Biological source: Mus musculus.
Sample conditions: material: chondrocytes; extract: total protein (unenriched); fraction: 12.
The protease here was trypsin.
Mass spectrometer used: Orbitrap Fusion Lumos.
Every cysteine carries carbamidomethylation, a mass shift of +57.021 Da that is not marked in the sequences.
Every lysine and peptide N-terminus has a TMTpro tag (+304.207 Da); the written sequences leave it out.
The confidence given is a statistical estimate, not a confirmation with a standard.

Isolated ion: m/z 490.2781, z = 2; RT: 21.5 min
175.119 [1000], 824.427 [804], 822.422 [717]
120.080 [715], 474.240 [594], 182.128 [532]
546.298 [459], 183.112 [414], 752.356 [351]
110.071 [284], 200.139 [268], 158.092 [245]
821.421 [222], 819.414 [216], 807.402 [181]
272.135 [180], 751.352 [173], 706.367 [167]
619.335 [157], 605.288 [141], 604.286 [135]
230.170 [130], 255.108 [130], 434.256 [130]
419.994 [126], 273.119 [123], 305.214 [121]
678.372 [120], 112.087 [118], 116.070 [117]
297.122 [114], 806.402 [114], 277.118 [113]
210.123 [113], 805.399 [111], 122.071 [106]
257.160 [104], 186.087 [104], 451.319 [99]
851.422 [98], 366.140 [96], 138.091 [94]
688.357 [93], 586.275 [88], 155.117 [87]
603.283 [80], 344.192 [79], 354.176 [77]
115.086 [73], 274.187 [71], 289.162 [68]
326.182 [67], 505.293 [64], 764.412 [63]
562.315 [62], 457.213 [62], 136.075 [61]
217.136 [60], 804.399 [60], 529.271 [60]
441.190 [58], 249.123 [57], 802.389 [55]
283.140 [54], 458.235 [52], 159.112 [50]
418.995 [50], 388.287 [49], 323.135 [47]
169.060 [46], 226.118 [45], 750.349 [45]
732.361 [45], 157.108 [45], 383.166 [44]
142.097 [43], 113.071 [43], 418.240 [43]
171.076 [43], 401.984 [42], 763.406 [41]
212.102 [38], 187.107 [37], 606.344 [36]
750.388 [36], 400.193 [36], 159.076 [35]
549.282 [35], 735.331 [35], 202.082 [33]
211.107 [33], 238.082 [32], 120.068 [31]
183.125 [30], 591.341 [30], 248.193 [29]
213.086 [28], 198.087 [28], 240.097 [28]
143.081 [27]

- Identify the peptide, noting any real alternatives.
  1) EAGGSVR - confident, 99%

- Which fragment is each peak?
  y1 = 175.12; y6 = 546.30; y1-NH3 = 158.09; b5 = 706.37; b4 = 619.34; b1 = 434.26; AGGS internal = 273.12; tag ion = 305.21; a5 = 678.37; R-NH3 immonium = 112.09; y2-NH3 = 257.16; AGG internal = 186.09; b5-H2O = 688.36; y3-NH3 = 344.19; y2 = 274.19; b2 = 505.29; b3 = 562.32; y6-NH3 = 529.27; y5-NH3 = 458.24; y1-H2O = 157.11; y4 = 418.24; GGS internal = 202.08; a4 = 591.34

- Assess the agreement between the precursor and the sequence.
  Theoretical m/z 490.2782; mass error -0.3 ppm.

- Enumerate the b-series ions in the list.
  b1, b2, b3, b4 and b5.

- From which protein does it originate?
  RRP15-like protein (Rrp15, Q9CYX7), residues 190 to 196.

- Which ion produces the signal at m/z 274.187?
  The ion y2 gives the peak at m/z 274.187; it corresponds to the last 2 residues (VR), charge 1+.